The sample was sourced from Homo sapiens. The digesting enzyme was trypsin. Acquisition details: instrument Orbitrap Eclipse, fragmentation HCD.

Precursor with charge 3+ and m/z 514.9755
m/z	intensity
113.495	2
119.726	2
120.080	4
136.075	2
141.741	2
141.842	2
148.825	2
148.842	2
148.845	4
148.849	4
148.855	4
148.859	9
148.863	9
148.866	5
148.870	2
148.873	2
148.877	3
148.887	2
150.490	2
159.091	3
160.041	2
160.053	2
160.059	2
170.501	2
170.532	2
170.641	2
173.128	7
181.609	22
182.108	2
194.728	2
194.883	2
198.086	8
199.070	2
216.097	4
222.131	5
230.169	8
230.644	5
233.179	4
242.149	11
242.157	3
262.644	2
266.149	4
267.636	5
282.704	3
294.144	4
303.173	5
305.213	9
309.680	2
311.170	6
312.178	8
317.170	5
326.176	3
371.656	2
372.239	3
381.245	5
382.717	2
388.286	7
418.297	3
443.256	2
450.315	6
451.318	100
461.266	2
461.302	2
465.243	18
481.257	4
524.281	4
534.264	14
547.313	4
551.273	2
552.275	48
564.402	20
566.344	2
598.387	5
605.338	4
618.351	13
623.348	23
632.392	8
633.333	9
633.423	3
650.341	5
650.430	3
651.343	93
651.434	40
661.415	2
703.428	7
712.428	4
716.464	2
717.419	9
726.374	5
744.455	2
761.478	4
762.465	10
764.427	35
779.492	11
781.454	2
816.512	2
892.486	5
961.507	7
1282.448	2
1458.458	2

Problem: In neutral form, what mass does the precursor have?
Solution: From (m/z − 1.00728) × 3 we get 1541.905 Da.

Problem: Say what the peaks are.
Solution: y1 +K(tmtpro) (451.318), y2 +L (564.402), y2^2 (282.704), y3 +S (651.434), y4 +Q (779.492), b1 +(tmtpro)-C(cam) (465.243), b2 +S (552.275), b3 +V (651.343), b4 +L (764.427), b5 +Q (892.486), y3-H2O (633.423), y4-H2O (761.478), y4-NH3 (762.465), y4-H2O^2 (381.245), b2-H2O (534.264), b3-H2O (633.333), b6-H2O (961.507), a2 (524.281), a3 (623.348), int. QS-H2O (198.086), int. QS (216.097), int. LQ (242.149), intact tag (305.213)

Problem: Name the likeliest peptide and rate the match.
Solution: (tmtpro)-C(cam)SVLQSLK(tmtpro)
Posterior probability: 0.99